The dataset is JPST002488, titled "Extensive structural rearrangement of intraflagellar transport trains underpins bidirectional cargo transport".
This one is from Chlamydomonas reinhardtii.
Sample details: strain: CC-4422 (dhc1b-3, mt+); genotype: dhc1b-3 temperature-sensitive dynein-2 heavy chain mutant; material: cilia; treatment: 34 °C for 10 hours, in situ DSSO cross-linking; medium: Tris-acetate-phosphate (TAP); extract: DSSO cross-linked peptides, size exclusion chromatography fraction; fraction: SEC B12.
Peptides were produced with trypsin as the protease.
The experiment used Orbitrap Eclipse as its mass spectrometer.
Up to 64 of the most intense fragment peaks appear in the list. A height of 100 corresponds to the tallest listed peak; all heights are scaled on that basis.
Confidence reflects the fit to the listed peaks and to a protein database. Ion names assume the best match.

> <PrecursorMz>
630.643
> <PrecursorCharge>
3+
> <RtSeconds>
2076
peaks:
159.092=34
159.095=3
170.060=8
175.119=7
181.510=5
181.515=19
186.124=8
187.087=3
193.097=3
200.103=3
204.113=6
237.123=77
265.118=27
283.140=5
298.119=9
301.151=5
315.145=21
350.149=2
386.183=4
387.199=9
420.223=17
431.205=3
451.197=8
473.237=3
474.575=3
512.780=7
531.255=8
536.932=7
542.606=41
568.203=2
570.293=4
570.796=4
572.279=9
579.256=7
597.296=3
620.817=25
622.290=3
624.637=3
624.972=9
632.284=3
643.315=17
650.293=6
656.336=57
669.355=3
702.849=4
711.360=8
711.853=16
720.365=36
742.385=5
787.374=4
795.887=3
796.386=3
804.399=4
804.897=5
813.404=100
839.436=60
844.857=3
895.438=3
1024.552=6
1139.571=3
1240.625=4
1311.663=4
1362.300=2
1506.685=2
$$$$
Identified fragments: 175.119 is y1+, 387.199 is y3+, 572.279 is y5+, 643.315 is y6+, 742.385 is y7+, 839.436 is y8+, 420.223 is y8++, 1024.552 is y10+, 512.780 is y10++, 1139.571 is y11+, 570.293 is y11++, 1240.625 is y12+, 620.817 is y12++, 1311.663 is y13+, 656.336 is y13++, 720.365 is y14++, 813.404 is y15++, 542.606 is y15+++, 265.118 is b2+, 451.197 is b3+, 579.256 is b4+, 650.293 is b5+, 711.360 is y14-H2O++, 711.853 is y14-NH3++, 804.399 is y15-H2O++, 804.897 is y15-NH3++, 632.284 is b5-H2O+, 237.123 is a2+, 624.637 is p-H2O+++, 624.972 is p-NH3+++, 186.124 is internal GK, 200.103 is internal QA, 283.140 is internal GQP, 301.151 is internal QAT, 315.145 is internal WQ, 350.149 is internal YW, 386.183 is internal WQA, 159.092 is imm(W), 570.796 is y11++ isotope
Best match: TYWQATDGKPVAGQPDR 99%
PTMs: none
Theoretical neutral mass: 1888.9068 Da
Matched intensity: 86%
Cleavages seen: 12 of 16
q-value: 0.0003
Source protein: AAA+ ATPase domain-containing protein (CHLRE_02g107350v5, A0A2K3E2Q0)
Residues: 1850-1866
Observed mass: 1888.907 Da
Order not shown by the fragments: T1-Y2, G8-K9, G13-Q14, P15-D16